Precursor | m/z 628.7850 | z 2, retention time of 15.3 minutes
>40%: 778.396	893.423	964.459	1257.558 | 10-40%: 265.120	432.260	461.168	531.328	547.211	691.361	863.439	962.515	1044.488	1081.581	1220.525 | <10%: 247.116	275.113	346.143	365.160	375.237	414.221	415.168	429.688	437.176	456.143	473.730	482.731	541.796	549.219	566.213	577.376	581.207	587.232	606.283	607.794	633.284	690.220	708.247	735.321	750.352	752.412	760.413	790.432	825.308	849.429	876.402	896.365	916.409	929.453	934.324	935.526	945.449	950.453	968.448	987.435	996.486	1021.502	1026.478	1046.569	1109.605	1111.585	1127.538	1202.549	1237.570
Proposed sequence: EYADSC[+57.0215]VGSLR
Confidence in the match: 99%
Mods: carbamidomethylation on C6; Elemental formula: C51H81N15O20S; Error: +4.1 ppm; Intensity explained: 53%; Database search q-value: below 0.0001; Measured neutral mass: 1255.555 Da
Fragment ions:
265.120  a2
346.143  b3-H2O
375.237  y3
432.260  y4
461.168  b4-H2O
473.730  y9-H2O++
482.731  y9++
531.328  y5
566.213  b5
691.361  y6
778.396  y7
825.308  b7
876.402  y8-NH3
893.423  y8
964.459  y9

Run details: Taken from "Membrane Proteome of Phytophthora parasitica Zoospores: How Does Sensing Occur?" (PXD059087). In terms of species, the sample is from Phytophthora nicotianae. Sample conditions: material: zoospore flagella membrane fraction; time: zoospore stage; medium: V8 liquid medium, then 2% water agar for 7 days, zoospores released in water; extract: membrane-enriched (Mem-PER), SDS-PAGE gel band in-gel tryptic digest. Digestion was done with trypsin. Acquisition instrument: timsTOF Pro.